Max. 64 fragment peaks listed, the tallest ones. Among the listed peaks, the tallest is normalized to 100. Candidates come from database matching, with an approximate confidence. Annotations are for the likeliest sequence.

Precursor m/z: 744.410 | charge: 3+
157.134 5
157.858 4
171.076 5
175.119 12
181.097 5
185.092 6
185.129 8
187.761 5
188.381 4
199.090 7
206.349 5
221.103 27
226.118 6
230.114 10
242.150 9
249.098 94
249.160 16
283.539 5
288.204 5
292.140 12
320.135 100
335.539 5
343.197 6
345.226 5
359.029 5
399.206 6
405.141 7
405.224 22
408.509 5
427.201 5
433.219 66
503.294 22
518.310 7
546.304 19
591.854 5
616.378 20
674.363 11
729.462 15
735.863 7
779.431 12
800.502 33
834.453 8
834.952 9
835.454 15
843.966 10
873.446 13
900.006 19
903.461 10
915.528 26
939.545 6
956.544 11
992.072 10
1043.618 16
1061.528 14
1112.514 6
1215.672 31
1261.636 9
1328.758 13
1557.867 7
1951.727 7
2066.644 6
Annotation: 175.12 y1 +R, 288.20 y2 +L, 503.29 y4 +NT, 616.38 y5 +I, 729.46 y6 +L, 800.50 y7 +A, 915.53 y8 +D, 1043.62 y9 +K, 1215.67 y11 +GD, 1328.76 y12 +L, 1557.87 y14 +TQ, 779.43 y14 2+, 900.01 y16 2+ +LQ, 956.54 y17 2+ +L, 992.07 y18 2+ +A, 249.10 b2 +(-17.03)-QH, 320.14 b3 +A, 433.22 b4 +L, 546.30 b5 +L, 674.36 b6 +Q, 903.46 b8 +TQ, 834.45 y15-H2O 2+, 834.95 y15-NH3 2+, 221.10 a2, 292.14 a3, 405.22 a4, 518.31 a5, 157.13 internal AL-CO, 185.13 internal AL, 230.11 internal QT, 242.15 internal LQ, 343.20 internal LQT, 835.45 y15-NH3 2+ M+1
Best candidate: (-17.03)-QHALLQTQLGDKDALINTLR - very high
Modifications: cyclisation to pyroglutamate on the N-terminus | Molecular formula: C97H163N29O31 | Explained intensity: 79% | Cleavages seen: 15 of 19 | Neutral mass: 2230.208 Da | Residues whose order the peaks leave open: Q1-H2, T7-Q8, G10-D11, N17-T18

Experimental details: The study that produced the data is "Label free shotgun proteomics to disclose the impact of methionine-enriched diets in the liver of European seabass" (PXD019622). The sample analysed here came from Dicentrarchus labrax. Sample conditions: material: liver; time: 85 days of feeding. Digestion enzyme: trypsin. Instrument: Q Exactive.